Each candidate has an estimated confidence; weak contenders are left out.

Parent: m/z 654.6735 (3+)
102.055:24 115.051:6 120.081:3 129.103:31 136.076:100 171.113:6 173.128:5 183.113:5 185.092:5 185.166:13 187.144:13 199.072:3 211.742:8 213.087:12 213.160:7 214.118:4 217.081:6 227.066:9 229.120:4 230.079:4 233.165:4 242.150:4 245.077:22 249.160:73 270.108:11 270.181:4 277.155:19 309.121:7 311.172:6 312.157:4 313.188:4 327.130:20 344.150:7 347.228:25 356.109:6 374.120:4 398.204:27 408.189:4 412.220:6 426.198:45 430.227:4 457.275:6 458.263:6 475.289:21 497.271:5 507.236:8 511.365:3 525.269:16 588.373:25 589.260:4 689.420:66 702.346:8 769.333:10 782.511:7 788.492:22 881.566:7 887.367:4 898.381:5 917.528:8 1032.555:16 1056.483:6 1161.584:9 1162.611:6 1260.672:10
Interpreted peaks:
y3+ 347.228
y4+ 475.289
y5+ 588.373
y6+ 689.420
y7+ 788.492
y8+ 917.528
y9+ 1032.555
y10+ 1161.584
y11+ 1260.672
b2+ 277.155
b7+ 702.346
y1-H2O+ 129.103
y4-H2O+ 457.275
y4-NH3+ 458.263
a2+ 249.160
internal GG 115.051
internal PN[Deamidated]-CO 185.092
internal PN[Deamidated] 213.087
internal GGV 214.118
internal ED-CO 217.081
internal ED-H2O 227.066
internal VE 229.120
internal N[Deamidated]GG 230.079
internal LQ 242.150
internal ED 245.077
internal PN[Deamidated]G 270.108
internal GGVV 313.188
internal PN[Deamidated]GG 327.130
internal EDE-H2O 356.109
internal EDE 374.120
internal PN[Deamidated]GGV 426.198
internal TLQS 430.227
internal PN[Deamidated]GGVV 525.269
immonium E 102.055
immonium Y 136.076
Hits:
1) LYPN[Deamidated]GGVVEDEVTLQSIK, 90%
Monoisotopic mass: 1960.9993 Da
Precursor error: -0.3 ppm
Bond coverage: 10 of 17
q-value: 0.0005
Source protein: DNA-directed RNA polymerase subunit beta (rpoB, P37870)
Neutral mass: 1960.999 Da
Residues whose order the peaks leave open: L1-Y2, P3-V7, S16-K18

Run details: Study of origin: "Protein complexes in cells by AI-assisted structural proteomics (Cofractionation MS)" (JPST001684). The sample material stems from Bacillus subtilis subsp. subtilis str. 168. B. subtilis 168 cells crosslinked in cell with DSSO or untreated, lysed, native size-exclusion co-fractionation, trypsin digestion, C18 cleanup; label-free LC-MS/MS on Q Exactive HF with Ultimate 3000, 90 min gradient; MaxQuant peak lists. Experimental condition: strain: 168. Digested with trypsin.